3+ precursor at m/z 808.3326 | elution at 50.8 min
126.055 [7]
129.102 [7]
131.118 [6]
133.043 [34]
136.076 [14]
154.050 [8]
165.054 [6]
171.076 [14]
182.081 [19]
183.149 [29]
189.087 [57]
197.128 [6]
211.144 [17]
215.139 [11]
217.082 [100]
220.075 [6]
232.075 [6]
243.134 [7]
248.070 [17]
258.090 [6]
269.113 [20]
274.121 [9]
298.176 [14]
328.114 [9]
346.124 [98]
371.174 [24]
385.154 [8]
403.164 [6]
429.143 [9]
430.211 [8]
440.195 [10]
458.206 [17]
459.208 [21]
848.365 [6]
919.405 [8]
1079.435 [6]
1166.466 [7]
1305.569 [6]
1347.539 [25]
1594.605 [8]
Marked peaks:
- 182.081: y1 +Y
- 269.113: y2 +S
- 429.143: y3 +C[+57.0215]
- 1347.539: y11
- 1594.605: y13 +SC[+57.0215]
- 217.082: b2 +SE
- 346.124: b3 +E
- 459.208: b4 +L
- 328.114: b3-H2O
- 189.087: a2
- 183.149: internal-PL-CO
- 211.144: internal-PL
- 215.139: internal-EL-CO
- 220.075: internal-SC[+57.0215]-CO
- 232.075: internal-AC[+57.0215]
- 243.134: internal-EL
- 248.070: internal-SC[+57.0215]
- 258.090: internal-C[+57.0215]P
- 274.121: internal-LC[+57.0215]
- 298.176: internal-PLS
- 371.174: internal-LC[+57.0215]P
- 385.154: internal-ELC[+57.0215]-H2O
- 403.164: internal-ELC[+57.0215]
- 458.206: internal-C[+57.0215]PLS
- 133.043: imm. C(cam)
- 136.076: imm. Y
Possible peptides:
  SEELC[+57.0215]PLSC[+57.0215]PPHSHYEAC[+57.0215]SY (0.90)
Molecular formula: C102H147N27O36S3; Monoisotopic mass: 2421.9664 Da; Cleavages seen: 8 of 19; From protein: IgGFc-binding protein (FCGBP, Q9Y6R7); Position in protein: 1128-1147; Species: Homo sapiens; Observed mass: 2421.976 Da; Order taken from the database: S1-E2, C5-L7, S8-C9, P10-A17

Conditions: Sample origin: Homo sapiens. The sample: clinical group: histologically normal; time: adult; material: rectum; extract: basic reversed-phase peptide fractionation; method: basic reversed-phase fractionation, LTQ Orbitrap Elite; fraction: 24. Fragmentation type: HCD.